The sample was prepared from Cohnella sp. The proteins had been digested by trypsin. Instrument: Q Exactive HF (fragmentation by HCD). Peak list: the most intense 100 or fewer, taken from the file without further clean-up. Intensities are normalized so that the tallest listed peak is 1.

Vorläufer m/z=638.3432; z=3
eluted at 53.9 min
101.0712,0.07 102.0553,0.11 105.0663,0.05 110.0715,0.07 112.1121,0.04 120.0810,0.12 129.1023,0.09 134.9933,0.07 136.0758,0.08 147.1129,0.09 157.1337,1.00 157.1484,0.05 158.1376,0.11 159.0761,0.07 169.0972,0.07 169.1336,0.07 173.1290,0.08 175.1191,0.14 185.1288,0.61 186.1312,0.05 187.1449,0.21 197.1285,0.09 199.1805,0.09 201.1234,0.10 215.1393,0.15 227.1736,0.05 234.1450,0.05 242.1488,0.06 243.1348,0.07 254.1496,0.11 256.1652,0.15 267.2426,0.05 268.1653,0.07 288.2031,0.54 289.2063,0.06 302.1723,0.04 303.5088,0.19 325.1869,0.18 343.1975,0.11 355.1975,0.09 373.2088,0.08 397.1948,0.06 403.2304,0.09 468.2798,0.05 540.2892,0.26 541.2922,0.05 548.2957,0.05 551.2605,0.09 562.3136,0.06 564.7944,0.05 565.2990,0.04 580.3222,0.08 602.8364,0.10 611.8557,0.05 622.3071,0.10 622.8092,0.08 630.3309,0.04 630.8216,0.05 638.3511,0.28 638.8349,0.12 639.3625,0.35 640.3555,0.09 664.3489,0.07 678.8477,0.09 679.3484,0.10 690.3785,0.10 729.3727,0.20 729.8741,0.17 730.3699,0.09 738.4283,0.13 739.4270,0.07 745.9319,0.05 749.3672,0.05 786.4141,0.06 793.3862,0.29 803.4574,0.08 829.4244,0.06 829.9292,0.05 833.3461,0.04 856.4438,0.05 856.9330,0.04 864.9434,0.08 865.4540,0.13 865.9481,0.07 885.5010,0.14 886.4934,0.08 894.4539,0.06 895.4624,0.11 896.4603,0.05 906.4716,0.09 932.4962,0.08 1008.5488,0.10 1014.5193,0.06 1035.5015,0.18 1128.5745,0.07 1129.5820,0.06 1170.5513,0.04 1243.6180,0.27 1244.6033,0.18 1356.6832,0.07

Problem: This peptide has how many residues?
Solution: Number of residues: 17.

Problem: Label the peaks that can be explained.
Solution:
ion	m/z
y1 +R	175.1191
y2 +I	288.2031
y3 +D	403.2304
y4 +H	540.2892
y6 +VV	738.4283
y7 +F	885.5010
y9 +NE	1128.5745
y9²⁺	564.7944
y10 +D	1243.6180
y10²⁺	622.3071
y11 +I	1356.6832
y11²⁺	678.8477
y12²⁺ +T	729.3727
y14²⁺ +SI	829.4244
y15²⁺ +A	864.9434
b2 +AI	185.1288
b3 +A	256.1652
b4 +S	343.1975
y15-NH3²⁺	856.4438
b4-H2O	325.1869
a2	157.1337
AS internal	159.0761
SI-CO internal	173.1290
IT-CO internal	187.1449
IT-H2O internal	197.1285
SI internal	201.1234
IT internal	215.1393
SIT internal	302.1723
ASIT internal	373.2088
imm E	102.0553
imm H	110.0715
imm F	120.0810
a2 isotope	158.1376
b2 isotope	186.1312
y2 isotope	289.2063
y4 isotope	541.2922
y9²⁺ isotope	565.2990
y10²⁺ isotope	622.8092
y11²⁺ isotope	679.3484
y12²⁺ isotope	729.8741
y12²⁺ 2nd isotope	730.3699
y6 isotope	739.4270
y14²⁺ isotope	829.9292
y9 isotope	1129.5820

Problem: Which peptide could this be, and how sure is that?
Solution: AIASITIDNEFVVHDIR
Match confidence: 0.99

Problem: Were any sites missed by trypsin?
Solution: Missed sites: 0.